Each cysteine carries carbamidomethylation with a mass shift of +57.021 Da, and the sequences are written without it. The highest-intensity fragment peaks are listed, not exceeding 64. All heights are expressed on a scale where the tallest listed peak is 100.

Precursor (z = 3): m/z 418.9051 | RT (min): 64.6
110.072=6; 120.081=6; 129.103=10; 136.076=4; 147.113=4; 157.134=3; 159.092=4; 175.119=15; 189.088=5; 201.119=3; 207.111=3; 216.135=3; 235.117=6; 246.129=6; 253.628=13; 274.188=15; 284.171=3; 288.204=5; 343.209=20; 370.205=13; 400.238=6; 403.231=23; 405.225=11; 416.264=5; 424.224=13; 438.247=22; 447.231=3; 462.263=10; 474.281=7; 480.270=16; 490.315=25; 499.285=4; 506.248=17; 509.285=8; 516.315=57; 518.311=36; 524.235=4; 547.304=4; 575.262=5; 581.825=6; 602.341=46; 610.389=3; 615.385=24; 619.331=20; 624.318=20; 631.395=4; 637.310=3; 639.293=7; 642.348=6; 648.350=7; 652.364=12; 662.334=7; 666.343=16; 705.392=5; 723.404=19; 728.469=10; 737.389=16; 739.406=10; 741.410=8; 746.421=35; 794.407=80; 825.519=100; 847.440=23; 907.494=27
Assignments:
  147.113 y1 +K
  284.171 y2 +H
  438.247 y4 +PG
  509.285 y5 +A
  624.318 y6 +D
  737.389 y7 +L
  405.225 b3 +RFT
  518.311 b4 +L
  631.395 b5 +L
  746.421 b6 +D
  129.103 y1-H2O
  490.315 a4
  110.072 Imm-H
  120.081 Imm-F
ID: RFTLLDAPGHK 99%
Molecular formula: C57H91N17O15
Share of listed intensity explained: 22%
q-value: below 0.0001
Looks chimeric with: IACIGAWHPAR, charge 3, m/z 417.89; its peaks: y1 175.119, y3 343.209, y4 480.270, y7 794.407, y8 907.494

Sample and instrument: The study covers Homo sapiens and Toxoplasma gondii RH. The digesting enzyme was trypsin. Recorded on Q Exactive HF.